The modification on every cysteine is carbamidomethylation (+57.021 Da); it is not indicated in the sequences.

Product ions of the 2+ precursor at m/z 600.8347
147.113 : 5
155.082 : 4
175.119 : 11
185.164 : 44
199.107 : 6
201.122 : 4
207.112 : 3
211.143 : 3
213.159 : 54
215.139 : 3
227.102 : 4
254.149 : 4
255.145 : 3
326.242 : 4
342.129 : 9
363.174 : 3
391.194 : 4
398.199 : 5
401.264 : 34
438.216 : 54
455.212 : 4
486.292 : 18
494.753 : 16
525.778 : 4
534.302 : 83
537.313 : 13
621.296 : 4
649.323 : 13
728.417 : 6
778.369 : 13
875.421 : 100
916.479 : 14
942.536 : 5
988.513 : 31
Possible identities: {"IVLPEDPYVR": "99%"}
Modifications: none
Formula: C56H89N13O16
Backbone bonds with an ion: 6 of 9
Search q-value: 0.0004
Neutral mass: 1199.655 Da
Peak annotations: 175.12 -> y1 | 185.16 -> a2 | 199.11 -> internal-PE-CO | 211.14 -> internal-LP | 213.16 -> b2 | 227.10 -> internal-PE | 326.24 -> b3 | 342.13 -> internal-PED | 438.22 -> y7^2 | 455.21 -> internal-LPED | 494.75 -> y8^2 | 534.30 -> y4 | 649.32 -> y5 | 778.37 -> y6 | 875.42 -> y7 | 988.51 -> y8

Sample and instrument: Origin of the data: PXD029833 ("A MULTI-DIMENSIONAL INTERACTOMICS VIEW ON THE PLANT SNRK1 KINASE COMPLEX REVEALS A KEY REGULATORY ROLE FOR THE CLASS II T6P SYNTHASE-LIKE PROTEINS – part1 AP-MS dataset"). The material is from Arabidopsis thaliana. The protease used was trypsin.